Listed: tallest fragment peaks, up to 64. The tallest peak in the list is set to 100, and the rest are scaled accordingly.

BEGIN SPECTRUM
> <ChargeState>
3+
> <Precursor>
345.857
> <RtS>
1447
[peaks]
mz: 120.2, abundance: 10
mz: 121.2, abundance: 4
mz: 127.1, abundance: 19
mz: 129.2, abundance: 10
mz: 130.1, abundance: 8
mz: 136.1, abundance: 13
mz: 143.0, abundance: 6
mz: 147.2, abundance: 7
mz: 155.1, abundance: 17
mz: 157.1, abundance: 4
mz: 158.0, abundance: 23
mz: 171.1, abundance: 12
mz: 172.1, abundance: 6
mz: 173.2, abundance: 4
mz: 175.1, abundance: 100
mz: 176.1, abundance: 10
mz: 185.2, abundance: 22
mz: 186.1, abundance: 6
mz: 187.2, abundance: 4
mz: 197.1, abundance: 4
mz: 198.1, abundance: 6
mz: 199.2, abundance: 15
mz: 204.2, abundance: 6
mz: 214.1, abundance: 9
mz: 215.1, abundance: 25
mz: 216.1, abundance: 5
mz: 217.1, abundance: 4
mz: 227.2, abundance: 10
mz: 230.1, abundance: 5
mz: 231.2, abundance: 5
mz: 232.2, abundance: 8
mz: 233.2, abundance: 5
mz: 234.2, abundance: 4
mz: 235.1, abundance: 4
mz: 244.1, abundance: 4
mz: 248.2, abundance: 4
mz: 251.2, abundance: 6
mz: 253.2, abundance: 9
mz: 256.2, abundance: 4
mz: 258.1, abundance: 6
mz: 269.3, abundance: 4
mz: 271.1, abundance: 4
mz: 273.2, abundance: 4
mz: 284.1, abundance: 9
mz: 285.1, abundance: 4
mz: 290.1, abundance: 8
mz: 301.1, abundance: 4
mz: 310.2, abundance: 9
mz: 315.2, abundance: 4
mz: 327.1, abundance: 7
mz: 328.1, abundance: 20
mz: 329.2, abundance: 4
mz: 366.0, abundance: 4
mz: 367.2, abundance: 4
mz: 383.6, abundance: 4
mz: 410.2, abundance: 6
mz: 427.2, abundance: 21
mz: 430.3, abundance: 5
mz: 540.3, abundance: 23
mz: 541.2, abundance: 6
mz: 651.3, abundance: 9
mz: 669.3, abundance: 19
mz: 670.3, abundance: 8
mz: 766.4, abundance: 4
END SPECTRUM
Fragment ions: y1 (175.1), y2 (290.1), y3 (427.2), y3^2 (214.1), y4 (540.3), y5 (669.3), y6 (766.4), b4 (367.2), y1-18 (157.1), y1-17 (158.0), y5-18 (651.3), a2 (185.2), y4 iso1 (541.2), y5 iso1 (670.3)
Call: LVGPELHDR, confident
PTMs: none | Elemental formula: C45H74N14O14 | Calculated monoisotopic mass: 1034.5509 Da | Protein match: Plectin (PLEC, Q15149) | Species: Homo sapiens | Precursor neutral mass: 1034.549 Da | Residues whose order the peaks leave open: L1-G3

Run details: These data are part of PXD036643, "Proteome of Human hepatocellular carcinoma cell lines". Sample organism: Homo sapiens. Conditions of this sample: run type: fraction series; strain: HCCLM3; material: cultured cells; health: hepatocellular carcinoma; medium: DMEM with 10% fetal bovine serum; extract: whole-cell lysate tryptic peptides, high-pH reversed-phase fractionated; fraction: 3. The peptides result from digestion with trypsin. Mass spectrometer: Q Exactive HF. Fragmentation method: HCD. Fragment m/z values are accurate only to about 0.5.